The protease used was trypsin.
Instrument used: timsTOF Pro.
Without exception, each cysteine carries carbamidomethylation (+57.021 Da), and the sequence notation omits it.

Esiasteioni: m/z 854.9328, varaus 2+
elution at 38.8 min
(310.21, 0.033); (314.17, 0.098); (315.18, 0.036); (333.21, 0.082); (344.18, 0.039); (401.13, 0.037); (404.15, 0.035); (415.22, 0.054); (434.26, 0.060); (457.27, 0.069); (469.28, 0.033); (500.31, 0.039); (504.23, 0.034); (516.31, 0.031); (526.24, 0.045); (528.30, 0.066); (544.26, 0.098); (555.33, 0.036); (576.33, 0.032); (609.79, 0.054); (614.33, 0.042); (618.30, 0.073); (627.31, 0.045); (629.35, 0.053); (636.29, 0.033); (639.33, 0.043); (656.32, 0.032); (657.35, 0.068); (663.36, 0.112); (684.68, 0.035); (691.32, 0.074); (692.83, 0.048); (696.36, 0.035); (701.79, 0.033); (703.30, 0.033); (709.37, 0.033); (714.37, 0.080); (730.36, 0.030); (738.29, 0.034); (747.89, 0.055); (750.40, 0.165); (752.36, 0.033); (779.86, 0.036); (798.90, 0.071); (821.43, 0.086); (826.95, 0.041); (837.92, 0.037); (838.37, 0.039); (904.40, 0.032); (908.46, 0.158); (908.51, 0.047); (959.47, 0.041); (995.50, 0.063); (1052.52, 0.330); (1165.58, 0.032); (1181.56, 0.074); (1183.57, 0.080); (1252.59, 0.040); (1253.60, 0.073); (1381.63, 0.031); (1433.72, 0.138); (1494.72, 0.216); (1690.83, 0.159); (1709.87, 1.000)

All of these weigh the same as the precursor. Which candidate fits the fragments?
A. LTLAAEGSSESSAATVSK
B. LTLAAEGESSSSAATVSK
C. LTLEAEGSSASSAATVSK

Choice C, LTLEAEGSSASSAATVSK. Matching the b and y ions to the spectrum gives 9 for A, 9 for B and 19 for C.

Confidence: 99%
Peak annotations:
333.21: y3 +VSK
434.26: y4 +T
576.33: y6 +AA
663.36: y7 +S
750.40: y8 +S
821.43: y9 +A
908.46: y10 +S
995.50: y11 +S
1052.52: y12 +G
1181.56: y13 +E
1252.59: y14 +A
1381.63: y15 +E
691.32: y15^2
1494.72: y16 +L
457.27: b4
528.30: b5 +A
657.35: b6 +E
714.37: b7 +G
959.47: b10 +SSA
618.30: y14-NH3^2
310.21: b3-H2O
639.33: b6-H2O
696.36: b7-H2O
500.31: a5
629.35: a6
314.17: internal-LEA
415.22: internal-TLEA